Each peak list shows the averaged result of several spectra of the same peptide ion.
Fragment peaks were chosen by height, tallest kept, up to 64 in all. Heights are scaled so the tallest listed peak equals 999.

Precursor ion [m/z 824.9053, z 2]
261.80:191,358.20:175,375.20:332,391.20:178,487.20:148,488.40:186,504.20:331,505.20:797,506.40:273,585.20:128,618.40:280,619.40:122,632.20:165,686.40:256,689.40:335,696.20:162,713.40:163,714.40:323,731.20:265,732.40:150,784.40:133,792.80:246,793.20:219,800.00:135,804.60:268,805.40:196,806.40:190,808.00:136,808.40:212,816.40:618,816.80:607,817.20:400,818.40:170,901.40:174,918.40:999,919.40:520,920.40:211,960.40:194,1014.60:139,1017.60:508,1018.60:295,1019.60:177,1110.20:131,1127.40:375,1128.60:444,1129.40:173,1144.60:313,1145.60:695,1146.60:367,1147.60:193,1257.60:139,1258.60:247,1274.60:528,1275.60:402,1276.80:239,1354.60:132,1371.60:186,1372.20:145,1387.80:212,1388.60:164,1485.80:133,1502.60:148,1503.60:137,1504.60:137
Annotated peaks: [(918.40, "y8"), (505.20, "y4"), (1145.60, "y10"), (816.80, "parent-NH3++"), (1274.60, "y11"), (919.40, "y8 isotope"), (1017.60, "y9"), (1128.60, "y10-NH3"), (1275.60, "y11 isotope"), (1146.60, "y10 isotope"), (689.40, "y6"), (375.20, "b3"), (504.20, "b4"), (714.40, "b6-NH3"), (1144.60, "b10"), (1018.60, "y9 isotope"), (618.40, "y5"), (506.40, "y4 isotope"), (731.20, "b6"), (1258.60, "b11"), (1387.80, "y12"), (960.40, "b8"), (1371.60, "b12"), (391.20, "y3"), (358.20, "b3-NH3"), (901.40, "y8-NH3"), (1129.40, "y10-NH3 isotope"), (632.20, "b5"), (713.40, "b6-H2O"), (1502.60, "b13"), (487.20, "b4-NH3"), (1257.60, "y11-NH3"), (1503.60, "b13 isotope"), (1354.60, "b12-NH3"), (619.40, "y5 isotope")]
Top candidate: M(ox)NLEQVNDAINLMK
Reliability: 99%
Also possible: none
Modifications: oxidation on M1 | Elemental formula: C68H117N19O24S2 | Monoisotopic mass: 1647.7960 Da | Bonds covered: 11 of 13

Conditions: Organism: Danio rerio. The technique used to fragment the peptides was CID. Fragments were measured at unit resolution, so match them within 0.5 m/z.